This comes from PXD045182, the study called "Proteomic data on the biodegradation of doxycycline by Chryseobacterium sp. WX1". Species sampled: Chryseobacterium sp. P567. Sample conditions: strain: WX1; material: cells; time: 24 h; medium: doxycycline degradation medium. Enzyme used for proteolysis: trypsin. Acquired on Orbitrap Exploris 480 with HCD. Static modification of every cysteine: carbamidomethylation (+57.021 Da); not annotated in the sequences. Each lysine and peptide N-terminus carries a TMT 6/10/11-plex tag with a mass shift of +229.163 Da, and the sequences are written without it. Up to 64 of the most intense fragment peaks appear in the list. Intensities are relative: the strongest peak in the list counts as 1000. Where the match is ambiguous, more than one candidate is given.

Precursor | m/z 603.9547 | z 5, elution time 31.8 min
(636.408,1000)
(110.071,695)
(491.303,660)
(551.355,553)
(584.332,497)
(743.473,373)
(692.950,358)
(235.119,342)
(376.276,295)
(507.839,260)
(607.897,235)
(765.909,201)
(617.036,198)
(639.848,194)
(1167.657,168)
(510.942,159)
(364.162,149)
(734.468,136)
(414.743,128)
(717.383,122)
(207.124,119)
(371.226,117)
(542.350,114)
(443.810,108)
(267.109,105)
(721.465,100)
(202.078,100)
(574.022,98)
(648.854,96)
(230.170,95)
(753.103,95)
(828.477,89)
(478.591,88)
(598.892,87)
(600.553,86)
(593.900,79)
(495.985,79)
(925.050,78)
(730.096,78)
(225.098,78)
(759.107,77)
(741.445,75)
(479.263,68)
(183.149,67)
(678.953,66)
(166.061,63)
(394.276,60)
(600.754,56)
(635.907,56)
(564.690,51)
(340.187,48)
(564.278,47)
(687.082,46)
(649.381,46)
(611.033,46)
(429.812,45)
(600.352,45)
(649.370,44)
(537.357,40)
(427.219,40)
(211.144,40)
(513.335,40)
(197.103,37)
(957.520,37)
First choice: KISVQSIGLTPHEPLESHIDK
Certainty: 0.99
PTMs: only the fixed ones; Formula: C127[13C]12H230N31[15N]3O39; Precursor mass error: -0.1 ppm; Explained intensity: 91%; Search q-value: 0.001; From protein: Ribosome-associated translation inhibitor RaiA (EU348_02205, A0A411DI38); Location: 2-22; Neutral mass: 3014.737 Da
Fragment annotation: 376.28 -> y1, 491.30 -> y2, 741.45 -> y4, 371.23 -> y4++, 828.48 -> y5, 414.74 -> y5++, 957.52 -> y6, 479.26 -> y6++, 1167.66 -> y8, 584.33 -> y8++, 648.85 -> y9++, 717.38 -> y10++, 478.59 -> y10+++, 765.91 -> y11++, 510.94 -> y11+++, 394.28 -> b3++, 443.81 -> b4++, 507.84 -> b5++, 551.36 -> b6++, 607.90 -> b7++, 636.41 -> b8++, 692.95 -> b9++, 743.47 -> b10++, 574.02 -> b12+++, 925.05 -> b13++, 617.04 -> b13+++, 649.38 -> b14+++, 687.08 -> b15+++, 730.10 -> b16+++, 759.11 -> b17+++, 639.85 -> y9-H2O++, 542.35 -> b6-H2O++, 598.89 -> b7-H2O++, 734.47 -> b10-H2O++, 600.35 -> parent-H2O^5, 600.55 -> parent-NH3^5, 183.15 -> int(PL-CO), 197.10 -> int(SH-CO), 207.12 -> int(PH-CO), 211.14 -> int(PL), 225.10 -> int(SH), 235.12 -> int(PH), 267.11 -> int(HE), 340.19 -> int(EPL), 364.16 -> int(PHE), 427.22 -> int(PLES), 564.28 -> int(PLESH), 110.07 -> imm(H), 230.17 -> whole tag, 600.75 -> parent-NH3^5 13C